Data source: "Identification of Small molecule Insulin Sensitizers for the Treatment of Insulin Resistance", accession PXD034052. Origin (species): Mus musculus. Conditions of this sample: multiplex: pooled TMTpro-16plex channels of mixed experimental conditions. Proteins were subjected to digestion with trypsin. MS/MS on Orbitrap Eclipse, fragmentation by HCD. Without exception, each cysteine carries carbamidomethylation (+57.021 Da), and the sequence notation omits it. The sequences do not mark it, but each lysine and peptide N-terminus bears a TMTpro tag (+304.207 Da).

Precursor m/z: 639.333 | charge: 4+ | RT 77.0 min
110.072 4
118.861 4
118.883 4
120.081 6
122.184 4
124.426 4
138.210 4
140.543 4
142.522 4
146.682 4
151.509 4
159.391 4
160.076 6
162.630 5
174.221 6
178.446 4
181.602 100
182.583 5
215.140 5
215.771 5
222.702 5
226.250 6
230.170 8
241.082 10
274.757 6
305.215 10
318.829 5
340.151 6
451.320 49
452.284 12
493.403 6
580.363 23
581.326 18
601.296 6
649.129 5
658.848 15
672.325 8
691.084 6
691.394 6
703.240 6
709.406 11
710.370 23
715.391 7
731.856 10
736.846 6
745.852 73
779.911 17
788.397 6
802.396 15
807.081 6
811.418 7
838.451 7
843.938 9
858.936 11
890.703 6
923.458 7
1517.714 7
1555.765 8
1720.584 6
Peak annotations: 451.320 y1+ +K | 580.363 y2+ +E | 709.406 y3+ +E | 838.451 y4+ +E | 658.848 y8++ | 715.391 y9++ +L | 779.911 y10++ +E | 843.938 y11++ +Q | 452.284 b1+ +F | 581.326 b2+ +E | 710.370 b3+ +E | 811.418 b4+ +T | 691.394 y3-H2O+ | 120.081 immonium F | 305.215 whole tag
Likeliest peptide: FEETGQELTELLEEEK plus a sodium ion in place of a proton (+21.982 Da), site not determined [0.90]
Source protein: ADP-ribosylation factor-like protein 3 (Arl3, Q9WUL7)